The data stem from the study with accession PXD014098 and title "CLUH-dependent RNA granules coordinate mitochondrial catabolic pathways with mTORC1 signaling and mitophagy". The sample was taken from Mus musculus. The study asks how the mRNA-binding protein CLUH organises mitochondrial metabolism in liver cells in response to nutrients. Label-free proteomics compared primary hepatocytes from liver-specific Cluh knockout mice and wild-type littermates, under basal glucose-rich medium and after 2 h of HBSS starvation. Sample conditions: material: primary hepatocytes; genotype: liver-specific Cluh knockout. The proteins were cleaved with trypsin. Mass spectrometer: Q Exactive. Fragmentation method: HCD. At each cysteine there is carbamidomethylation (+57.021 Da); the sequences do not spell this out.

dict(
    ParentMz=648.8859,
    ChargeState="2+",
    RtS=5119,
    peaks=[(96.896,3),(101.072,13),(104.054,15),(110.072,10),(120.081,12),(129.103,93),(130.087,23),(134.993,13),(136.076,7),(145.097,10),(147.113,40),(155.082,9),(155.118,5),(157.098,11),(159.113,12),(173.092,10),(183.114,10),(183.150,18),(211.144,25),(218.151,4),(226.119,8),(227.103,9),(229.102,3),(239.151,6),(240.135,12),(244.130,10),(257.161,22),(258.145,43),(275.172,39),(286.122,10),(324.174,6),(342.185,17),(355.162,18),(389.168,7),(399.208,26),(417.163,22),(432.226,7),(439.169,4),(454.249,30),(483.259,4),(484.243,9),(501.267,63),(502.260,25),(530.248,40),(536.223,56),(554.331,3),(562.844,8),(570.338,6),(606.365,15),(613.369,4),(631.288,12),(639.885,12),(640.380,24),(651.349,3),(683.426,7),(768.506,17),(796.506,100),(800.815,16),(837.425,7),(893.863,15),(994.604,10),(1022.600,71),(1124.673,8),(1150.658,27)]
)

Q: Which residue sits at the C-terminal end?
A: K, lysine.

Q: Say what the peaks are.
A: 147.113 (y1 +K); 275.172 (y2 +Q); 501.267 (y4 +PE); 1124.673 (y10); 562.844 (y10²⁺); 613.369 (y11²⁺ +T); 173.092 (b2 +AT); 244.130 (b3 +A); 570.338 (b6 +GLR); 683.426 (b7 +L); 796.506 (b8 +L); 1022.600 (b10 +PE); 1150.658 (b11 +Q); 129.103 (y1-H2O); 130.087 (y1-NH3); 257.161 (y2-H2O); 258.145 (y2-NH3); 483.259 (y4-H2O); 484.243 (y4-NH3); 554.331 (y10-NH3²⁺); 155.082 (b2-H2O); 226.119 (b3-H2O); 145.097 (a2); 768.506 (a8); 994.604 (a10); 639.885 (prec-H2O²⁺); 183.150 (internal LP-CO); 211.144 (internal LP); 227.103 (internal PE); 355.162 (internal PEQ); 101.072 (Imm-Q)

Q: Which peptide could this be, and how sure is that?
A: ATAGLRLLPEQK
Match confidence: 0.99